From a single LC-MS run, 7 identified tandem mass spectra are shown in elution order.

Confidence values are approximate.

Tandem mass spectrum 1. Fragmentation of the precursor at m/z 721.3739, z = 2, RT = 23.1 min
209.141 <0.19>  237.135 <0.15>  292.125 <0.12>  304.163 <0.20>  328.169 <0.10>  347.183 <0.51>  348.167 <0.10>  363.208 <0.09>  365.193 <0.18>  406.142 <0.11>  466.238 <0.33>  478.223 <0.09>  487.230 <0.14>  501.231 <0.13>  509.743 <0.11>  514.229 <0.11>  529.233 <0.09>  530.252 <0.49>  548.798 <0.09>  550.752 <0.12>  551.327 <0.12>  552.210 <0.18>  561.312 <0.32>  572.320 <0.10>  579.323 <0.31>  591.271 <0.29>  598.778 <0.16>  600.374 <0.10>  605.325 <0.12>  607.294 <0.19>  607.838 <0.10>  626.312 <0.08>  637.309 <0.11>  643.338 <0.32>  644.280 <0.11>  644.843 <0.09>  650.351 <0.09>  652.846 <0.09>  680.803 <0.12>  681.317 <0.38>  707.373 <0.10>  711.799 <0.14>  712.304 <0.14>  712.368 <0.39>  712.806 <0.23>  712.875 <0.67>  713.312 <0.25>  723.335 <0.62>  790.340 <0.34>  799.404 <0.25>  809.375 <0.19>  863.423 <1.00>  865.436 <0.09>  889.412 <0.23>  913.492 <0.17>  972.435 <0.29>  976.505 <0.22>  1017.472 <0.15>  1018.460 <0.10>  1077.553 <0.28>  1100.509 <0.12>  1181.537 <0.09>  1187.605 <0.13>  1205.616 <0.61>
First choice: HVQTIGYLPEER [99%]
Matched intensity: 51% | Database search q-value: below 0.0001 | Stretches of unproven order: G6-Y7, P9-E10, E11-R12
Fragment ions: y7 = 863.423, precursor-H2O(2+)+i = 712.875, y10 = 1205.616, b3-H2O = 347.183, y4 = 530.252, precursor-H2O(2+) = 712.368, b4 = 466.238, y5 = 643.338, b5-H2O = 561.312, b5 = 579.323, y9 = 1077.553, b7 = 799.404, y8 = 976.505, y2 = 304.163, a2 = 209.141, b3 = 365.193, b2 = 237.135, y10-H2O = 1187.605, a5 = 551.327, b3-NH3 = 348.167, y11(2+) = 652.846, y5-NH3 = 626.312

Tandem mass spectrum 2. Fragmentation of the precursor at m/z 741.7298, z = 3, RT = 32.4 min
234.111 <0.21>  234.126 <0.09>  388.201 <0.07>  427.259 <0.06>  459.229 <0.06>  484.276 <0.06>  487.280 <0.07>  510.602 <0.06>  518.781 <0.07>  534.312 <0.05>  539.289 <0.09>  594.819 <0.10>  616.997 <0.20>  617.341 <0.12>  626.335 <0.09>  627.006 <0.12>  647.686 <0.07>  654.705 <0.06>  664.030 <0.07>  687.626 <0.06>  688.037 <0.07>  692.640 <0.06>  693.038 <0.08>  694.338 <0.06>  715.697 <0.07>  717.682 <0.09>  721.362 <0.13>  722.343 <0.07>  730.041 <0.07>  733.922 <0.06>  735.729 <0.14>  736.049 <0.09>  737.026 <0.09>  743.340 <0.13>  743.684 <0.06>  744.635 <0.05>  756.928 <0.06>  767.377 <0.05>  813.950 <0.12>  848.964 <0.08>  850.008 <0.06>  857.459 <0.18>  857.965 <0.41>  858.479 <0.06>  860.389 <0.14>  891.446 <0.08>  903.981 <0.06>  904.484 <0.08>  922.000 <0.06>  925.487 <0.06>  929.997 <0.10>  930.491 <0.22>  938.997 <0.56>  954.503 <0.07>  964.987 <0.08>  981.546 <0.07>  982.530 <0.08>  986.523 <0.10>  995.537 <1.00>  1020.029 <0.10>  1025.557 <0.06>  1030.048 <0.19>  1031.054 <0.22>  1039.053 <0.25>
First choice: AIIEIQKDTIHHLNSYISQ [90%]
Matched intensity: 45% | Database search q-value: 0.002 | Stretches of unproven order: A1-I2, I3-E4, I5-L13
Fragment ions: b17(2+) = 995.537, b16(2+) = 938.997, b18(2+) = 1039.053, b16-NH3(2+) = 930.491, y2 = 234.111, b18-H2O(2+) = 1030.048, b15(2+) = 857.459, precursor-H2O(3+) = 735.729, b14(2+) = 813.950, b17-H2O(2+) = 986.523, y17(2+) = 1020.029, b16-H2O(2+) = 929.997, precursor-NH3(3+) = 736.049, b13(2+) = 756.928, internal IEIQ = 484.276, b4 = 427.259

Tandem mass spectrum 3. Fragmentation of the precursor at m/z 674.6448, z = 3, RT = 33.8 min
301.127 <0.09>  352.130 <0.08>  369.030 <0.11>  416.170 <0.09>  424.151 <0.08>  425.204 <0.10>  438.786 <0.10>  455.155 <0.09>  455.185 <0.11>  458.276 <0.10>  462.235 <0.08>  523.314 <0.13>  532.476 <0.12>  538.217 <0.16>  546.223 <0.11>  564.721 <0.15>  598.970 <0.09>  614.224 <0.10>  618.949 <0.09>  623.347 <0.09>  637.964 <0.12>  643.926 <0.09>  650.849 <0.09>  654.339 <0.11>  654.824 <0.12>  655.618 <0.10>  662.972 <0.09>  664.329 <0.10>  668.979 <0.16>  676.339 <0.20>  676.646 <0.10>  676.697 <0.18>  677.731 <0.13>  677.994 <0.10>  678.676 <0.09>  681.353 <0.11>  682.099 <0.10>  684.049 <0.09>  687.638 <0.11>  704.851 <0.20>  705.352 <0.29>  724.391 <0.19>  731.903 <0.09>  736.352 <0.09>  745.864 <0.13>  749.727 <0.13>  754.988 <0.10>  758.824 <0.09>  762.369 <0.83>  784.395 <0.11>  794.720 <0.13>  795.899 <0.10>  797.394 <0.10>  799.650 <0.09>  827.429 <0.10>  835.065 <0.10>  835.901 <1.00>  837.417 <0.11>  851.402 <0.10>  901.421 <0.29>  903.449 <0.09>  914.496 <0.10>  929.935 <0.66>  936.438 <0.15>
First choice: YGMFDTNGNQILDKYDK [90%]
Matched intensity: 40% | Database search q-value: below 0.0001 | Stretches of unproven order: N7-K14, Y15-K17
Fragment ions: y14(2+) = 835.901, y13(2+) = 762.369, y16(2+) = 929.935, y15(2+) = 901.421, y12(2+)+i = 705.352, y12(2+) = 704.851, precursor-NH3(3+) = 668.979, y11(2+) = 654.339, y3 = 425.204, b5 = 614.224, b3 = 352.130

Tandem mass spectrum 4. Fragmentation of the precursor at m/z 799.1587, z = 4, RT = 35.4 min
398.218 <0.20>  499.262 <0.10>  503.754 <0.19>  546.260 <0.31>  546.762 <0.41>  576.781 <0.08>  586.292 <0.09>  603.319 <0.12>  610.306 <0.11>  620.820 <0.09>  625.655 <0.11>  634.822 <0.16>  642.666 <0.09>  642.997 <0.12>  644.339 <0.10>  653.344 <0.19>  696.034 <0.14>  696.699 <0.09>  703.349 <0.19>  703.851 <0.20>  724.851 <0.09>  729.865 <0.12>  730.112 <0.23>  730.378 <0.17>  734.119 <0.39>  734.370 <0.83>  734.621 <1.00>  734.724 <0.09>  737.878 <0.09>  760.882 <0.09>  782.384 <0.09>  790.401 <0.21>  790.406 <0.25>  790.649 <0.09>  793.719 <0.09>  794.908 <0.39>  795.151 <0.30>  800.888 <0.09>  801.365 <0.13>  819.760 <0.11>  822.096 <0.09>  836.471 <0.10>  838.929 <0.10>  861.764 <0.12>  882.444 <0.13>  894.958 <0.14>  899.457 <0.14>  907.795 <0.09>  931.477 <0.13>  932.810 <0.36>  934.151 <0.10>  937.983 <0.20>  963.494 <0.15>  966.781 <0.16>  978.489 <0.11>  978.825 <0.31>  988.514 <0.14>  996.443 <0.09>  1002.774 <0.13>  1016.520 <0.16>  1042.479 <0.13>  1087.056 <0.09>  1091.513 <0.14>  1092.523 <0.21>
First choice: FIHTIQHEYVHILNQTKPFDEQAWAK [90%]
Matched intensity: 56% | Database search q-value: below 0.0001 | Stretches of unproven order: F1-I2, I5-E8, Y9-V10, I12-N14, Q15-T16, P18-E21, Q22-A25
Fragment ions: y24(4+)+2i = 734.621, y24(4+)+i = 734.370, y9(2+)+i = 546.762, precursor-NH3(4+) = 794.908, y24(4+) = 734.119, y23(3+) = 932.810, y9(2+) = 546.260, y24(3+)+i = 978.825, b11(2+)+i = 703.851, b3 = 398.218, b8(2+) = 503.754, b11(2+) = 703.349, b10(2+) = 634.822, b25(3+) = 1016.520, y16(2+) = 963.494, y15(2+) = 894.958, y9 = 1091.513, y5 = 603.319, y16(3+)+i = 642.997, y24(3+) = 978.489, y10(2+) = 610.306, b4 = 499.262, y12(2+) = 724.851, y5-NH3 = 586.292, y16(3+) = 642.666, b9-NH3(2+) = 576.781

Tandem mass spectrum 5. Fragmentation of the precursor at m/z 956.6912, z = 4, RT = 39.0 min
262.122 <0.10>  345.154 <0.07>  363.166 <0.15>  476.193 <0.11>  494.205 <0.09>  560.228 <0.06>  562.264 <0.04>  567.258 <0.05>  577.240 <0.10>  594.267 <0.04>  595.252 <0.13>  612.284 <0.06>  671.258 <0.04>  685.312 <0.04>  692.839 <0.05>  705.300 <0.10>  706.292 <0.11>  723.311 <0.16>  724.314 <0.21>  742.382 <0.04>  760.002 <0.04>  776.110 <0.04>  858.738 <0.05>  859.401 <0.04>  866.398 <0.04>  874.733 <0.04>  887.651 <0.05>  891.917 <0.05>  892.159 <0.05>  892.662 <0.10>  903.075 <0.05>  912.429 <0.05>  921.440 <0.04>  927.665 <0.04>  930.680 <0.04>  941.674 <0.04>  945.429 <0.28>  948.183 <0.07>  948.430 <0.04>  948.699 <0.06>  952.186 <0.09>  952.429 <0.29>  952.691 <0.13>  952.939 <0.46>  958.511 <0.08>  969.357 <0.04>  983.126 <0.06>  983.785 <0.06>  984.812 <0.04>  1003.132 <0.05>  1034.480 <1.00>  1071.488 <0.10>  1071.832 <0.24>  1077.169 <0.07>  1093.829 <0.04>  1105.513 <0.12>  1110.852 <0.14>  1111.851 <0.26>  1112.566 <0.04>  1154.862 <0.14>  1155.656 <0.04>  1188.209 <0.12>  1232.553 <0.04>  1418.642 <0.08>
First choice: NFTMTQPGLPDTNIQDHSGYLQFEHKFDDNWK [90%]
Matched intensity: 51% | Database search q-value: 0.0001 | Stretches of unproven order: N1-F2, P7-G8, P10-D11, T12-D28, D29-K32
Fragment ions: y26(3+) = 1034.480, precursor-NH3(4+) = 952.429, y23(3+) = 945.429, b6 = 723.311, b3 = 363.166, y28(3+) = 1110.852, b5 = 595.252, y30(3+) = 1188.209, b4-H2O = 476.193, b6-NH3 = 706.292, b5-H2O = 577.240, b6-H2O = 705.300, y8-H2O = 1071.488, b2 = 262.122, precursor-H2O(4+) = 952.186, b4 = 494.205, b3-H2O = 345.154, y27(3+) = 1077.169, y24(3+) = 983.126, a5 = 567.258, y15-H2O(2+) = 948.430, y4 = 562.264, y21(3+) = 874.733

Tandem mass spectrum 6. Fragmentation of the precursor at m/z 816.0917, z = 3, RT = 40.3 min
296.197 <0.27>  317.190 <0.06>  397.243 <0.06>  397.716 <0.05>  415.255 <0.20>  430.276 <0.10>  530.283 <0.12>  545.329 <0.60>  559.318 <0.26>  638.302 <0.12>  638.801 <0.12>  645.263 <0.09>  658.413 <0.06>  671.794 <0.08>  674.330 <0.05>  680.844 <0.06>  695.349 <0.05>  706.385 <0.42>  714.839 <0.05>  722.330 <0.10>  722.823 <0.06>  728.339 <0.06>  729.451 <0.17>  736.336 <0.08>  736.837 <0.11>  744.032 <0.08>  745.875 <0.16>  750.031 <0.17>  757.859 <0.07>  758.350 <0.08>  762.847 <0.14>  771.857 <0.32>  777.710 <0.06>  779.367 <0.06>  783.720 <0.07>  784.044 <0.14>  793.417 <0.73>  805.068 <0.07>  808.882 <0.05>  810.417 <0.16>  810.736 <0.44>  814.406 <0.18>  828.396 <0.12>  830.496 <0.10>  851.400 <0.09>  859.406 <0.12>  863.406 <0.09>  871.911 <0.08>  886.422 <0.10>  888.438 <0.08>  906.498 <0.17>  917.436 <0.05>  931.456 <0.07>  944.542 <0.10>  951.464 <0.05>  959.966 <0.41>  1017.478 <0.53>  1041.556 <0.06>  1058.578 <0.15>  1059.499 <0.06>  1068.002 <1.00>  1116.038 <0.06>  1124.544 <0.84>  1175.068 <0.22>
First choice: EFIHFGLTSQDINNTAIPLSTK [90%]
Matched intensity: 25% | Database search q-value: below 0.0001 | Stretches of unproven order: E1-F5, G6-D11, P18-K22
Fragment ions: y15-NH3(2+) = 793.417, y5 = 545.329, y7 = 729.451, precursor-NH3(3+) = 810.417, y10 = 1058.578, b11(2+)+i = 638.801, b15(2+) = 859.406, b11(2+) = 638.302, y8 = 830.496, y9 = 944.542, b16-NH3(2+) = 886.422, y10-NH3 = 1041.556, y6 = 658.413, b5 = 674.330, b14(2+) = 808.882, b17(2+) = 951.464
Probably co-isolated: VTLTDGSFHPVDSDALSFELAAR (3+, m/z 816.73): y3 = 317.190, b4 = 415.255, y4 = 430.276, b5 = 530.283, y5 = 559.318, y6 = 706.385, y8 = 906.498

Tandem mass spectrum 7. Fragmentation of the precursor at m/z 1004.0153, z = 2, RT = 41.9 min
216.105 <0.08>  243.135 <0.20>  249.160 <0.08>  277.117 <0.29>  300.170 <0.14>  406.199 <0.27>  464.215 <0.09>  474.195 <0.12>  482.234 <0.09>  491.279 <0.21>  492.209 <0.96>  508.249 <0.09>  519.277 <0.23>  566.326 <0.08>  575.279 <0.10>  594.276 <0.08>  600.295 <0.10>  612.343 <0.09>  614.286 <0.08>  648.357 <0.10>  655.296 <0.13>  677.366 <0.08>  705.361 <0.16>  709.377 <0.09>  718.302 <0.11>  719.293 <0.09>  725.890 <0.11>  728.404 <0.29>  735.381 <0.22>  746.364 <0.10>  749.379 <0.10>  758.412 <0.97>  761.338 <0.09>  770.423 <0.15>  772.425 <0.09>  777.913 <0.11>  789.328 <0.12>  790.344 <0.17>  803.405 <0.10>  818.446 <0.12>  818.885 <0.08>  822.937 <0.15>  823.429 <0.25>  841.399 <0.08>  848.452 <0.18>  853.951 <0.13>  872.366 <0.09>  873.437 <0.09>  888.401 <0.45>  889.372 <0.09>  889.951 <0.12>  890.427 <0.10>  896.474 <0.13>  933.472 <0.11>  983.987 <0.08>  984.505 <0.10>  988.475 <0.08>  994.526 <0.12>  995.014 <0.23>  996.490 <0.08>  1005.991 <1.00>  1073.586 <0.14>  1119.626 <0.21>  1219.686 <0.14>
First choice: NTFEPEAVGTLISDTVVSK [90%]
Matched intensity: 35% | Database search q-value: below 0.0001 | Stretches of unproven order: N1-T2, P5-E6, G9-I12, D14-K19
Fragment ions: y15(2+) = 758.412, b4 = 492.209, b8 = 888.401, precursor-H2O(2+) = 995.014, y7 = 735.381, y11 = 1119.626, y16(2+) = 822.937, y17(2+) = 896.474, b4-H2O = 474.195, b7 = 789.328, b6 = 718.302, y6 = 648.357, a4 = 464.215

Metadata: Sampled organism(s): Flavobacterium sp. F52. Recorded for this sample: strain: DSM2064 (UW101); material: whole cells; medium: minimal A medium with xyloglucan. Proteins were digested with trypsin. Tandem mass spectra were obtained on Orbitrap Fusion.